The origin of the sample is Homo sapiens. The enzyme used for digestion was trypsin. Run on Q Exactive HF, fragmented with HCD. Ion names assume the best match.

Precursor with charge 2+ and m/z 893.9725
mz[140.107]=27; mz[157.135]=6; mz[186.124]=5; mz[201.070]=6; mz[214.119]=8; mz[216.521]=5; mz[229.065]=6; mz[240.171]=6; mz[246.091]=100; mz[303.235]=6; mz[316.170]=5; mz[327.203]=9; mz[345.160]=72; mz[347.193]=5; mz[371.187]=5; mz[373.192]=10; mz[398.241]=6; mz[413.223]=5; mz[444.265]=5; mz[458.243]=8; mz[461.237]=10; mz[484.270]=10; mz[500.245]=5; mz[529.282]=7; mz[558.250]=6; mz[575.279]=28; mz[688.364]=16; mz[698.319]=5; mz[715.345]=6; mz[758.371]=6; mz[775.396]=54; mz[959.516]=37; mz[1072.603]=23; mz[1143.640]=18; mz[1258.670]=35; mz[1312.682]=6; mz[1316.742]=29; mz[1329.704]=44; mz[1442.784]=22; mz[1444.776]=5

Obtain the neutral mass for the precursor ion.
Neutral mass = 2 × (m/z − 1.00728) = 1785.930 Da.

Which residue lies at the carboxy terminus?
That is lysine (K).

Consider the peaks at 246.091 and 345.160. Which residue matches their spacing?
The match is valine (V): gap 99.069, residue mass 99.068.

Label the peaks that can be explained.
347.193: y3 +AEK, 461.237: y4 +N, 575.279: y5 +N, 688.364: y6 +I, 775.396: y7 +S, 959.516: y8 +K[Propionyl], 1072.603: y9 +L, 1143.640: y10 +A, 1258.670: y11 +D, 1329.704: y12 +A, 1442.784: y13 +L, 246.091: b2 +MN, 345.160: b3 +V, 458.243: b4 +L, 529.282: b5 +A, 715.345: b7 +DA, 558.250: y5-NH3, 758.371: y7-NH3, 1312.682: y12-NH3, 229.065: b2-NH3, 698.319: b7-NH3, 186.124: internal NV-CO, 214.119: internal NV, 327.203: internal NVL, 398.241: internal NVLA

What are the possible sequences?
{"MNVLADALK[Propionyl]SINNAEK": 0.90}

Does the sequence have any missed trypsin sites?
No site was missed.